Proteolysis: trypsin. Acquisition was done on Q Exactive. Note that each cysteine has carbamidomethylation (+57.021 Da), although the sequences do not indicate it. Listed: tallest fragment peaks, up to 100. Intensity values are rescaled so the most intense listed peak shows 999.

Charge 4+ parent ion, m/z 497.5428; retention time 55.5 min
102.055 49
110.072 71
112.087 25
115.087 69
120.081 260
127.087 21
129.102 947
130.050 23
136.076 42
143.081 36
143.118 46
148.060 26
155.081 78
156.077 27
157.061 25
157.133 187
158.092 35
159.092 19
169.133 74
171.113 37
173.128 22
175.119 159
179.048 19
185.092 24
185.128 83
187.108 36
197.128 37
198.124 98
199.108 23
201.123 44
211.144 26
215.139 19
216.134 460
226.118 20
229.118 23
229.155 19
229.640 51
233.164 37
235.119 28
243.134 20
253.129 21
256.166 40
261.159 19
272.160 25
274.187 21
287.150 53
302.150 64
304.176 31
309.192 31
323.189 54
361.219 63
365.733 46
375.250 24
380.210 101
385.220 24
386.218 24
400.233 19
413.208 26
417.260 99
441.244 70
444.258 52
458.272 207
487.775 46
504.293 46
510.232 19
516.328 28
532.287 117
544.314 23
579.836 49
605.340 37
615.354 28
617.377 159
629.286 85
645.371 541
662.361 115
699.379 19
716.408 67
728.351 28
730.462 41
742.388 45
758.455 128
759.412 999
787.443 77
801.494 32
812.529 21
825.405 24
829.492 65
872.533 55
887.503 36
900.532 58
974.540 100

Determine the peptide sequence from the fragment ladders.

Since the precursor at m/z 497.5428 has charge 4+, its neutral mass is 1986.142 Da.

The y series is read from the C-terminus and starts from water plus a proton (19.018):
y1 175.119: +156.101 = R
y2 274.187: +99.068 = V
y3 361.219: +87.032 = S
y4 458.272: +97.053 = P
y5 605.340: +147.068 = F
y6 662.361: +57.021 = G
y7 759.412: +97.051 = P
y8 887.503: +128.091 = K
y9 974.540: +87.037 = S
Final y -> MH+: 1012.61 = an unassigned stretch

b series, N-terminal residue first, counted from a proton (1.007):
b2 261.159: +260.152 = a gap that could be F + L/I
b3 417.260: +156.101 = R
b4 516.328: +99.068 = V
b5 645.371: +129.043 = E
b6 758.455: +113.084 = L/I
b7 829.492: +71.037 = A
b8 900.532: +71.040 = A

From b 900.532, y 974.540 and the neutral mass: 113.08 = L/I

Putting the steps together: [260.152]RVELAALSKPGFPSVR. This is not a full sequence. Leu and Ile weigh the same, so both are written L.

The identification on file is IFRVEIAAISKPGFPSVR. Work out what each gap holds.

260.152 Da is IF, whose residues add up to 260.152.
Peptide mass: 1986.141 Da (calculated).

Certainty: near certain, 99%
Interpreted peaks: [(102.055, "immonium E"), (112.087, "immonium R-NH3"), (115.087, "internal AA-CO"), (120.081, "immonium F"), (127.087, "internal PG-CO"), (143.081, "internal AA"), (155.081, "internal PG"), (157.133, "internal IA-CO"), (158.092, "y1-NH3"), (173.128, "internal IS-CO"), (175.119, "y1"), (185.092, "internal PS"), (185.128, "internal IA"), (187.108, "internal SV"), (198.124, "internal SK-H2O"), (201.123, "internal IS"), (215.139, "internal EI-CO"), (216.134, "internal SK"), (229.118, "internal VE"), (229.640, "y4++"), (233.164, "a2"), (243.134, "internal EI"), (256.166, "internal IAA"), (261.159, "b2"), (272.160, "internal AIS"), (274.187, "y2"), (302.150, "internal PGF"), (304.176, "internal FR"), (323.189, "b5++"), (361.219, "y3"), (380.210, "y7++"), (385.220, "internal RVE"), (400.233, "b3-NH3"), (417.260, "b3"), (441.244, "y4-NH3"), (444.258, "y8++"), (458.272, "y4"), (487.775, "y9++"), (516.328, "b4"), (532.287, "internal FRVE"), (544.314, "y10++"), (579.836, "y11++"), (605.340, "y5"), (615.354, "y12++"), (617.377, "a5"), (645.371, "b5"), (662.361, "y6"), (730.462, "a6"), (742.388, "y7-NH3"), (758.455, "b6"), (759.412, "y7"), (801.494, "a7"), (829.492, "b7"), (872.533, "a8"), (887.503, "y8"), (900.532, "b8"), (974.540, "y9")]